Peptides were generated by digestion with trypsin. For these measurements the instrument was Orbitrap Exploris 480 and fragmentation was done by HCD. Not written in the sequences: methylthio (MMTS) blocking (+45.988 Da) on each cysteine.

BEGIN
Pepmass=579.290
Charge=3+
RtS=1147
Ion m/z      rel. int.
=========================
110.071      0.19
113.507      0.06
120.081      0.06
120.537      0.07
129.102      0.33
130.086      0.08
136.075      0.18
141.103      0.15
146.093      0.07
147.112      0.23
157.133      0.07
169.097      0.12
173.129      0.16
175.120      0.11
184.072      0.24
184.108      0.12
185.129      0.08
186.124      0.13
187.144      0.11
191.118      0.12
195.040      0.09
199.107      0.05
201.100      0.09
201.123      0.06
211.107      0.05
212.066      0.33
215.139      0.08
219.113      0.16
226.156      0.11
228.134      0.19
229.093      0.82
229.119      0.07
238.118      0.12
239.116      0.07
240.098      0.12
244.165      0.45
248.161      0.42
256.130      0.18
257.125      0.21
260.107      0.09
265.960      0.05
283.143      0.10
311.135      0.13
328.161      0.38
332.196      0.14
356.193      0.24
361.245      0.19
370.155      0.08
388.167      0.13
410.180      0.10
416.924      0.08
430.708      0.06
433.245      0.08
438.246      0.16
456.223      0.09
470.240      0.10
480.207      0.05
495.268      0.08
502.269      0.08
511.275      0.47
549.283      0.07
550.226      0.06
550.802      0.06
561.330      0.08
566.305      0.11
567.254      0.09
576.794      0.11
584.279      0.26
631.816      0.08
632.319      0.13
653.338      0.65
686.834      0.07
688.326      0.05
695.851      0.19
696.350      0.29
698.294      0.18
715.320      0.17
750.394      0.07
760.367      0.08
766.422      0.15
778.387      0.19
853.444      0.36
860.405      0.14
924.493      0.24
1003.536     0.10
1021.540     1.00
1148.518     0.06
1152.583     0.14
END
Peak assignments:
m/z 147.11: y1 +K
m/z 244.17: y2 +P
m/z 191.12: y3++ +H
m/z 438.25: y4 +G
m/z 566.31: y5 +Q
m/z 653.34: y6 +S
m/z 766.42: y7 +L
m/z 853.44: y8 +S
m/z 924.49: y9 +A
m/z 1021.54: y10 +P
m/z 511.28: y10++
m/z 1152.58: y11 +M
m/z 576.79: y11++
m/z 470.24: y13+++ +QQ
m/z 229.09: b2 +NN
m/z 328.16: b3 +V
m/z 456.22: b4 +Q
m/z 584.28: b5 +Q
m/z 715.32: b6 +M
m/z 129.10: y1-H2O
m/z 130.09: y1-NH3
m/z 226.16: y2-H2O
m/z 549.28: y5-NH3
m/z 1003.54: y10-H2O
m/z 502.27: y10-H2O++
m/z 631.82: y12-H2O++
m/z 695.85: y13-H2O++
m/z 212.07: b2-NH3
m/z 311.14: b3-NH3
m/z 567.25: b5-NH3
m/z 698.29: b6-NH3
m/z 201.10: a2
m/z 141.10: internal-PA-CO
m/z 169.10: internal-PA
m/z 173.13: internal-SL-CO
m/z 201.12: internal-SL
m/z 228.13: internal-VQ
m/z 238.12: internal-PAS-H2O
m/z 256.13: internal-PAS
m/z 257.13: internal-QQ
m/z 260.11: internal-QM
m/z 356.19: internal-VQQ
m/z 388.17: internal-QQM
m/z 410.18: internal-SQGH
m/z 110.07: immonium H
m/z 696.35: y13-H2O++ isotope
Best match: NNVQQMPASLSQGHPK (prob. 99%)
Formula: C72H118N24O24S
Calculated mass: 1734.8472 Da
Bond coverage: 14 of 15
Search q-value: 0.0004
Observed mass: 1734.848 Da